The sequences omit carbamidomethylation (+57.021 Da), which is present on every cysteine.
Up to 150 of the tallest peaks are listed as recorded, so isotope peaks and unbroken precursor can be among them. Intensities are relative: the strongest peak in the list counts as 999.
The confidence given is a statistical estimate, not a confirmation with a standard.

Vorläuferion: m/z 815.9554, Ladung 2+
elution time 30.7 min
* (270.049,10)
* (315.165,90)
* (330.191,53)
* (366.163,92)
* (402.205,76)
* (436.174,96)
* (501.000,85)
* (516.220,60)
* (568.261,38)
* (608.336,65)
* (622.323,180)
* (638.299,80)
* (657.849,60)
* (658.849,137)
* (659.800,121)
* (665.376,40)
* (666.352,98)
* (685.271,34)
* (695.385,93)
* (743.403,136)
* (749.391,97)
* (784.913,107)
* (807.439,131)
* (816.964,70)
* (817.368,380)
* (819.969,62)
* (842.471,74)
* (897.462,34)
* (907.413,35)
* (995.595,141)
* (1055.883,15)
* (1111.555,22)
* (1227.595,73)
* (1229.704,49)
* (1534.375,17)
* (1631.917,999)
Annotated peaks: 995.595 -> y9, 1229.704 -> y11 +AY, 402.205 -> b4, 749.391 -> b7 +AYI, 622.323 -> b11^2+, 657.849 -> b12^2+ +A, 743.403 -> y14-NH3^2+, 807.439 -> precursor-NH3^2+
Peptide call: KSGEAYIFHPIAVAK (90%)
Modified residues: none
Theoretical neutral mass: 1629.8879 Da
Precursor error: +5.1 ppm
Cleavages seen: 5 of 14
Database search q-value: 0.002
Residues whose order the peaks leave open: K1-E4, A5-Y6, F8-I11, V13-K15

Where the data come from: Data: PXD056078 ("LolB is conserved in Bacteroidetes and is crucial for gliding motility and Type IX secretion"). This one is from Flavobacterium johnsoniae. The proteins were cleaved with trypsin. Acquired on timsTOF Pro.